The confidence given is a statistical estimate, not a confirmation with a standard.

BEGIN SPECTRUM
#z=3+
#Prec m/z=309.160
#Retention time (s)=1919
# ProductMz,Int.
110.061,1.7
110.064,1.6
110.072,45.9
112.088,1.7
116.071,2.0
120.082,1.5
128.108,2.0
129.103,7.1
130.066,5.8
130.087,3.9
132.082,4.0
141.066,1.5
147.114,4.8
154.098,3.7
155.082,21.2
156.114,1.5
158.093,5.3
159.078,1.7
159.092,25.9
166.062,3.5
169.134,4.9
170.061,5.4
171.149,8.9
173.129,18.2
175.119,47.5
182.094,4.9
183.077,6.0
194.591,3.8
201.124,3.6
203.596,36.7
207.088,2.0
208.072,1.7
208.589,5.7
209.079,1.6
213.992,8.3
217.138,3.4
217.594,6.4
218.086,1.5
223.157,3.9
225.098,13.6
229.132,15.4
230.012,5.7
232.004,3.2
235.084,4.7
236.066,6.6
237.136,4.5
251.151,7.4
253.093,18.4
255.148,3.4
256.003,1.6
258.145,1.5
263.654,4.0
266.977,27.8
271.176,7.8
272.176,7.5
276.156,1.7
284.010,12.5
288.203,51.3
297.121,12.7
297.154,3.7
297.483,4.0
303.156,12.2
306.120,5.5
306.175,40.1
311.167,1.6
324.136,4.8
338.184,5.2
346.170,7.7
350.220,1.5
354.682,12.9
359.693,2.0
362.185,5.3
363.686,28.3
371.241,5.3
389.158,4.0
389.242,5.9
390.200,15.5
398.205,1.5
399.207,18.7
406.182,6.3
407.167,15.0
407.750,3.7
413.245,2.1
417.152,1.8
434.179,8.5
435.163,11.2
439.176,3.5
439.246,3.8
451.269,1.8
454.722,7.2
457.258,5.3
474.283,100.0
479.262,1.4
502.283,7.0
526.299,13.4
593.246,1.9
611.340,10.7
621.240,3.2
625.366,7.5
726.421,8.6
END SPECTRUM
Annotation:
mz,ion
110.072,imm(H)
112.088,imm(R-NH3)
158.093,y1-NH3
159.092,imm(W)
175.119,y1
182.094,b2-H2O
183.077,b2-NH3
217.594,b4-H2O++
218.086,b4-NH3++
225.098,int(DH-CO)
229.132,y3-NH3++
253.093,int(DH)
271.176,y2-NH3
288.203,y2
297.121,b3-H2O
303.156,precursor-H2O+++
306.175,y4++
354.682,y5-H2O++
363.686,y5++
390.200,y6-H2O++
399.207,y6++
434.179,b4-H2O
435.163,b4-NH3
439.176,int(DHW)
457.258,y3-NH3
474.283,y3
611.340,y4
621.240,b5-NH3
Best match: QADHWLR [very strong, 99%]
PTMs: none
Formula: C41H60N14O11
Monoisotopic mass: 924.4566 Da
Bonds covered: 6 of 6
Organism: Homo sapiens
Neutral mass: 924.458 Da

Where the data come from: In terms of species, the sample is from Homo sapiens. The fragmentation method was HCD.